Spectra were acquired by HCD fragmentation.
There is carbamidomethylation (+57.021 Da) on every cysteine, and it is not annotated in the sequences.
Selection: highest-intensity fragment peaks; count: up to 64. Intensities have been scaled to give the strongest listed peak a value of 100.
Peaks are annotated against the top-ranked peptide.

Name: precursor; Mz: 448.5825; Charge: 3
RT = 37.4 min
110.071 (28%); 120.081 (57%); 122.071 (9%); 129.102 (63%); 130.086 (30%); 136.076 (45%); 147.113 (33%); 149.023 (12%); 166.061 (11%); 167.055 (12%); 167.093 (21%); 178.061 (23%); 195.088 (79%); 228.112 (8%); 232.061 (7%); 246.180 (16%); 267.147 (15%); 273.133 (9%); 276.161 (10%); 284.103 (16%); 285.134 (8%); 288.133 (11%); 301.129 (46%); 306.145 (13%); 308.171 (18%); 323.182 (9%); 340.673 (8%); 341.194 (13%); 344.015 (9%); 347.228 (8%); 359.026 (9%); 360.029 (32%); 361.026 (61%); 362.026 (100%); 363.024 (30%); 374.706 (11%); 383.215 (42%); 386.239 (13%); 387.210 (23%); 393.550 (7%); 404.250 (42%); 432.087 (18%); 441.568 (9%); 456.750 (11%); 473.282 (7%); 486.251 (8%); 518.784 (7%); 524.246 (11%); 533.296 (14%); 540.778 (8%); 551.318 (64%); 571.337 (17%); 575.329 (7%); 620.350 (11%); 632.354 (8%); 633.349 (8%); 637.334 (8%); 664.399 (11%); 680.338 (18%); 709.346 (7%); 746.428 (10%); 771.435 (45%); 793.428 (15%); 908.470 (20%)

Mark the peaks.
147.113 y1, 246.180 y2, 347.228 y3, 404.250 y4, 551.318 y5, 276.161 y5²⁺, 664.399 y6, 908.470 y8, 518.784 y9²⁺, 575.329 y10²⁺, 195.088 b2, 308.171 b3, 680.338 b6, 340.673 b6²⁺, 129.102 y1-H2O, 130.086 y1-NH3, 386.239 y4-H2O, 267.147 b5-H2O²⁺, 540.778 b10-H2O²⁺, 167.093 a2, 288.133 internal-FGT-H2O, 306.145 internal-FGT, 486.251 internal-IKDE, 110.071 Imm-H, 120.081 Imm-F

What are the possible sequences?
1. GHIKDELFGTVK, probability 99%